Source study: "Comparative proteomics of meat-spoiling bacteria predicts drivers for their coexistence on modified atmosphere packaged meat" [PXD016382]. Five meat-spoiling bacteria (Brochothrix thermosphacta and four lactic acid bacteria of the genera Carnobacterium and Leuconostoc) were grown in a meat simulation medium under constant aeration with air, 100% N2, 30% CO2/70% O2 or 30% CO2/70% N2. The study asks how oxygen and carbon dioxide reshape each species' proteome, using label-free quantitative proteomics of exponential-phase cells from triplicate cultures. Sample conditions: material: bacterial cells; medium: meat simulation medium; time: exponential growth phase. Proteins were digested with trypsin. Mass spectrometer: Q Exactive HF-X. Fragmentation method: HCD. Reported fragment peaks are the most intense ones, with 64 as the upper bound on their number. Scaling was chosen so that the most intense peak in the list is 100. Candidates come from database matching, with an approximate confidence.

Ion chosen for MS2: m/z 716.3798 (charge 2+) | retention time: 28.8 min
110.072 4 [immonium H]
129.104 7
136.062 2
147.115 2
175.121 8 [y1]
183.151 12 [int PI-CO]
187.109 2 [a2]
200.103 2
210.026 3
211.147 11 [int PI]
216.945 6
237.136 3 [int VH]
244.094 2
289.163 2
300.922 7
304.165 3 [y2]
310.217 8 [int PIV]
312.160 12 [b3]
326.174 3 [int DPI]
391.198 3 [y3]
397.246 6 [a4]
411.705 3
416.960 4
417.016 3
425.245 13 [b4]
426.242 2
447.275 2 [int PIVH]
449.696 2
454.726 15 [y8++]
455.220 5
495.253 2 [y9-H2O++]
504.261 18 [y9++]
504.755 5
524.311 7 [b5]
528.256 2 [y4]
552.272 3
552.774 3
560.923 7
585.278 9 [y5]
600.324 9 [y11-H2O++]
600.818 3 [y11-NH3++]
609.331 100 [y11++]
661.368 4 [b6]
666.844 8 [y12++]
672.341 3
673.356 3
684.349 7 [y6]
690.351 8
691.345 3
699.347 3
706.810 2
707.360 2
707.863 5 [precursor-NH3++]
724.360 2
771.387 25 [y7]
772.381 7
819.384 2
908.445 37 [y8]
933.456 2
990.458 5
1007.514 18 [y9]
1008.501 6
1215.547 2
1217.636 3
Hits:
  VDPIVHSVGHSER	0.99
Modifications: none | Calculated mass: 1430.7266 Da | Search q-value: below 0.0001